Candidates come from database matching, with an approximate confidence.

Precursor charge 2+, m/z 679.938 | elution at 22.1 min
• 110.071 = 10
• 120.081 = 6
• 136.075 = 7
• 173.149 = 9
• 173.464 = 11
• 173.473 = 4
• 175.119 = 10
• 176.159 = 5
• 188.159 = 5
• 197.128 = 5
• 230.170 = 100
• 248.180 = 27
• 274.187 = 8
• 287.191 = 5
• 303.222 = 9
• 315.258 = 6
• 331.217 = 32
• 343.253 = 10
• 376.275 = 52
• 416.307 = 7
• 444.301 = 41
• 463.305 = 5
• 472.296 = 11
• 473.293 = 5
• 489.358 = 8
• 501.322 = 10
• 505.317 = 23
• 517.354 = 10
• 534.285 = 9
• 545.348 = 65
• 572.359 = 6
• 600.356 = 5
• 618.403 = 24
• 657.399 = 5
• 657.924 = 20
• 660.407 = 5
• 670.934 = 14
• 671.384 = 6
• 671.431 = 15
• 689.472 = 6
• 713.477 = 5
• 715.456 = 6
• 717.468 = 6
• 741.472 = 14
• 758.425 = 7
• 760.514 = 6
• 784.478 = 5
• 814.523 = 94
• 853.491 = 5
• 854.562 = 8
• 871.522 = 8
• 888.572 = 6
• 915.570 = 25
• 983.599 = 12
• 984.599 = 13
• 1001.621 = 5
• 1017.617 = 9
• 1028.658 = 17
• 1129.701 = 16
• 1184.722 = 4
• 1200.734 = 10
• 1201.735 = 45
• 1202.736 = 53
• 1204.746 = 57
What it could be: {"[TMT6plex]-TLTPVLEK[TMT6plex]": "very strong"}
Modified residues: a TMT 6/10/11-plex tag on the N-terminus and a TMT 6/10/11-plex tag on K8
Formula: C57[13C]8H113N11[15N]2O17
Monoisotopic mass: 1357.8586 Da
Explained intensity: 56%
Cleavages seen: 7 of 7
Species: Chaetomium thermophilum
Neutral mass: 1357.861 Da
Order taken from the database: none
Interpreted peaks:
376.275: y1+
505.317: y2+
618.403: y3+
717.468: y4+
814.523: y5+
915.570: y6+
1028.658: y7+
331.217: b1+
444.301: b2+
545.348: b3+
741.472: b5+
854.562: b6+
983.599: b7+
303.222: a1+
416.307: a2+
517.354: a3+
713.477: a5+
670.934: p-H2O++
671.431: p-NH3++
197.128: internal PV
230.170: tag ion
984.599: b7+ iso1

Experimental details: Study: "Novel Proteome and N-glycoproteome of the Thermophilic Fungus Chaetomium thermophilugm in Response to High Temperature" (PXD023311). The analysed material came from Thermochaetoides thermophila. Recorded for this sample: strain: CGMCC 3.17990; material: mycelium; medium: CCM medium; time: 3 days growth; temperature: 30, 50 and 55 °C mixed in one TMT set; fraction: 12. Protein cleavage by trypsin. Fragment spectra were generated by HCD and measured on Q Exactive Plus.